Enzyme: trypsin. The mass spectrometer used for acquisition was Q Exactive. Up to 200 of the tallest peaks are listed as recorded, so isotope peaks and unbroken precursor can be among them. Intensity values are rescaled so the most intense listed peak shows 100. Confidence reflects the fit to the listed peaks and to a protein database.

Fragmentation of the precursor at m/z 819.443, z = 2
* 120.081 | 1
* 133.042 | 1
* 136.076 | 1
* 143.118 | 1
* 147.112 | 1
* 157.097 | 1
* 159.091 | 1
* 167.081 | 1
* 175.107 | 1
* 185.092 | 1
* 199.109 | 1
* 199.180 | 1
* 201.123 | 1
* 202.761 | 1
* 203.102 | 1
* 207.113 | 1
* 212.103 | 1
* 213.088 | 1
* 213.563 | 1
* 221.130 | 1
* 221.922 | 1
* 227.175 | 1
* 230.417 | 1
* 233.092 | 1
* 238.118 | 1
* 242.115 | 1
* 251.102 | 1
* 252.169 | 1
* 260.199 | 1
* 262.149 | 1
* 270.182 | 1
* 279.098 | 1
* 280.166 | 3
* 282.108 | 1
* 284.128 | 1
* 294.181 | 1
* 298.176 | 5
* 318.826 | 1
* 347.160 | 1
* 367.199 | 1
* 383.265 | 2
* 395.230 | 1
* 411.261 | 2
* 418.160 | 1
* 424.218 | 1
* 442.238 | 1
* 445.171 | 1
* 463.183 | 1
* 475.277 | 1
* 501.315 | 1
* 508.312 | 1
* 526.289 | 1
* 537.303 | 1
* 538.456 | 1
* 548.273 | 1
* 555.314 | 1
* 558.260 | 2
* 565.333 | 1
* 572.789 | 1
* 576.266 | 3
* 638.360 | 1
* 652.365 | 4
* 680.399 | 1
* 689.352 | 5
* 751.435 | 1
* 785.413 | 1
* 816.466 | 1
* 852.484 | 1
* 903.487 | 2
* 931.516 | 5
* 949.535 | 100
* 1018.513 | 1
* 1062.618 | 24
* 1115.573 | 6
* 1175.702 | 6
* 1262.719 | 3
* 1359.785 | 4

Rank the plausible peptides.
YDPSLLPTVSGITFK
P(correct): 99%
Next best: none close

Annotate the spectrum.
m/z 120.081: F immonium
m/z 136.076: Y immonium
m/z 147.112: y1
m/z 157.097: int(PS-CO)
m/z 167.081: int(PS-H2O)
m/z 185.092: int(PS)
m/z 199.109: int(PT)
m/z 199.180: int(LL-CO)
m/z 201.123: int(SL)
m/z 213.088: int(DP)
m/z 227.175: int(LL)
m/z 251.102: a2
m/z 279.098: b2
m/z 280.166: int(PSL-H2O)
m/z 294.181: y2
m/z 298.176: int(PSL)
m/z 395.230: y3
m/z 411.261: int(PSLL)
m/z 445.171: b4-H2O
m/z 463.183: b4
m/z 508.312: y4
m/z 548.273: a5
m/z 555.314: int(PTVSGI)
m/z 558.260: b5-H2O
m/z 565.333: y5
m/z 576.266: b5
m/z 652.365: y6
m/z 680.399: y13 2+
m/z 689.352: b6
m/z 751.435: y7
m/z 852.484: y8
m/z 931.516: y9-H2O
m/z 949.535: y9
m/z 1062.618: y10
m/z 1175.702: y11
m/z 1359.785: y13

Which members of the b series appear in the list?
b2, b4, b5 and b6.